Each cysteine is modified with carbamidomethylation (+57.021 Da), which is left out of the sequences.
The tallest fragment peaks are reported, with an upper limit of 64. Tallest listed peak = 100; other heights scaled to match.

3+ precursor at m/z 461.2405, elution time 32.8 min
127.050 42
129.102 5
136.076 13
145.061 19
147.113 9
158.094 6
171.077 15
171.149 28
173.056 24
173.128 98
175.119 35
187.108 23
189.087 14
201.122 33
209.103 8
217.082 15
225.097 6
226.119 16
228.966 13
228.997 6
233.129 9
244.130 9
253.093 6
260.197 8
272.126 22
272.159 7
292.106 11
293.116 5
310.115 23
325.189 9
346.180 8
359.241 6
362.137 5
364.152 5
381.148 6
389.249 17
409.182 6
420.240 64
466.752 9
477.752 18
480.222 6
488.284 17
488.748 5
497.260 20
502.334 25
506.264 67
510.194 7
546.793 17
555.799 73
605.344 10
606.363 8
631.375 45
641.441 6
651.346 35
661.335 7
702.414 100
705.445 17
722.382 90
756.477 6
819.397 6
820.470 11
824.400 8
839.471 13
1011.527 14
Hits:
* GDVVGDHAEITIR [0.99]
Mass error: -0.1 ppm
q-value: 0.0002
Labelled peaks: 175.119: y1 | 389.249: y3 | 502.334: y4 | 631.375: y5 | 702.414: y6 | 839.471: y7 | 420.240: y7^2 | 477.752: y8^2 | 1011.527: y9 | 506.264: y9^2 | 555.799: y10^2 | 173.056: b2 | 272.126: b3 | 158.094: y1-17 | 497.260: y9-18^2 | 546.793: y10-18^2 | 145.061: a2 | 244.130: a3 | 209.103: internal HA | 225.097: internal DH-28 | 253.093: internal DH | 310.115: internal GDH | 409.182: internal VGDH
Probable co-eluting peptide: SLAYEIAR (2+, m/z 461.75): 201.122: b2 | 272.159: b3 | 359.241: y3 | 488.284: y4 | 651.346: y5 | 722.382: y6

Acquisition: Sample details: organism: Metallosphaera javensis; material: whole cells; treatment: none (host monoculture). The enzyme used for digestion was trypsin. Precursors were fragmented using HCD; instrument: Orbitrap Exploris 480.